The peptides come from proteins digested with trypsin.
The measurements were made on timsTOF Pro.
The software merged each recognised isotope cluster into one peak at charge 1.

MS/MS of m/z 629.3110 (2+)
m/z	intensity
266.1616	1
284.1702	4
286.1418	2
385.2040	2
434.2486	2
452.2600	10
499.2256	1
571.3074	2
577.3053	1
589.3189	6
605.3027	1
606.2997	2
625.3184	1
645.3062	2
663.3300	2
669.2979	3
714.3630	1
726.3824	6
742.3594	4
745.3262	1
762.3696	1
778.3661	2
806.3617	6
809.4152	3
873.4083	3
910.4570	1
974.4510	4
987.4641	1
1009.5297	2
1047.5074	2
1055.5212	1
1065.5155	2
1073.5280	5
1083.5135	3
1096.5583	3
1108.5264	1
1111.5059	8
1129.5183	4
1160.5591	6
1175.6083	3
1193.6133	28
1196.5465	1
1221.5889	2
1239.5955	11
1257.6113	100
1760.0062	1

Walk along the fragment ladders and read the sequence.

The uncharged mass of the precursor at m/z 629.3110 (2+) is 1256.607 Da.

y-ion ladder, read starting at the C-terminus, from H2O plus a proton (19.018):
y2 284.1702: +265.1524 = a gap that may be H + K (this step gives no order)
y4 452.2600: +168.0898 = a gap that may be A + P (this step gives no order)
y5 589.3189: +137.0589 = H
y6 726.3824: +137.0635 = H
y7 873.4083: +147.0259 = M(+15.99)
y9 1073.5280: +200.1197 = a gap that may be L/I + S, or T + V (this step gives no order)
y10 1160.5591: +87.0311 = S
Last y ion to whole peptide (MH+): 97.06 = P

Here is the b series, read from the N-terminus and starting from a proton (1.007):
b ion 286.1418: +285.1345 = a gap that may be E + R, or V + W (this step gives no order)
b ion 385.2040: +99.0622 = V
b ion 669.2979: +284.0939 = a gap that may be H + M(+15.99) (this step gives no order)
b ion 806.3617: +137.0638 = H
b ion 974.4510: +168.0893 = a gap that may be A + P (this step gives no order)
b ion 1111.5059: +137.0549 = H
Gap from the last b ion to MH+ - H2O: 128.10 = K

Across the two ladders, b 286.1418 to the complement of y 1073.5280: 101.05 = T

Together the steps give PSTVM[Oxidation]HH<gap 168.0893>HK, with each open stretch written as its mass.

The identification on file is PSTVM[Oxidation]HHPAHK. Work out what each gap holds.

The gap of 168.0893 is PA, calculated 168.090.
Calculated mass 1256.608 Da; observed 1256.607 Da.

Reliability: confident, 99%
Fragment annotation: 266.1616 is y2-H2O+; 284.1702 is y2+; 286.1418 is b3+; 385.2040 is b4+; 434.2486 is y4-H2O+; 452.2600 is y4+; 589.3189 is y5+; 605.3027 is b6-CH4SO+; 669.2979 is b6+; 726.3824 is y6+; 742.3594 is b7-CH4SO+; 778.3661 is a7+; 806.3617 is b7+; 809.4152 is y7-CH4SO+; 873.4083 is y7+; 974.4510 is b9+; 1009.5297 is y9-CH4SO+; 1047.5074 is b10-CH4SO+; 1055.5212 is y9-H2O+; 1073.5280 is y9+; 1083.5135 is a10+; 1096.5583 is y10-CH4SO+; 1111.5059 is b10+; 1160.5591 is y10+; 1257.6113 is precursor+